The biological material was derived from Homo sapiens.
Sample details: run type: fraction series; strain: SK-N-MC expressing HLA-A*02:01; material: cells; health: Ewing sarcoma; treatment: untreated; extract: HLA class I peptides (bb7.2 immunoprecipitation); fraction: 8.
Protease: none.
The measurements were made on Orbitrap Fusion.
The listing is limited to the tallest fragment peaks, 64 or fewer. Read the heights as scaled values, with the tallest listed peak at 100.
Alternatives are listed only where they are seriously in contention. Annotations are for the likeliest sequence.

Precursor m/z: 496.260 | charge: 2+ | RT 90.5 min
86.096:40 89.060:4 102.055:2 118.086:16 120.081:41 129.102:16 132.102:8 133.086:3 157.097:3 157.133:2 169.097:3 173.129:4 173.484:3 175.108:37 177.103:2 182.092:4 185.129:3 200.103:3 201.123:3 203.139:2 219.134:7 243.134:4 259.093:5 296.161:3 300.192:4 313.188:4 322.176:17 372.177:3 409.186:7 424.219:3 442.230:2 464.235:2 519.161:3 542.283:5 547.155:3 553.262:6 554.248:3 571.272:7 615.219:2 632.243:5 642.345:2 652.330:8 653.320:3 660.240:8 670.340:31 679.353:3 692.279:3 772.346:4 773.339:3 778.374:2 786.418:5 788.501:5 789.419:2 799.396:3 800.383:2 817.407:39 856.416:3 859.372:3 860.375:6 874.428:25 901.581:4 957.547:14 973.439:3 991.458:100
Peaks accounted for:
86.096 → L/I immonium
102.055 → E immonium
118.086 → y1
120.081 → F immonium
157.097 → y2-H2O
157.133 → int. AL-CO
175.108 → y2
182.092 → b2-H2O
185.129 → int. AL
200.103 → b2
243.134 → int. LE
259.093 → int. EE
296.161 → b3-NH3
313.188 → b3
322.176 → y3
372.177 → int. LEE
424.219 → b4-H2O
442.230 → b4
553.262 → b5-H2O
554.248 → b5-NH3
571.272 → b5
642.345 → a6
652.330 → b6-H2O
653.320 → b6-NH3
670.340 → b6
789.419 → a7
799.396 → b7-H2O
800.383 → b7-NH3
817.407 → b7
856.416 → b8-H2O
874.428 → b8
Ranking:
* QALEEVFGV - secure, 99%
Chemical formula: C45H70N10O15
Calculated monoisotopic mass: 990.5022 Da
Bonds covered: 7 of 8
Protein: Modulator of apoptosis 1 (MOAP1, Q96BY2)
Order not fixed by the main ion series: Q1-A2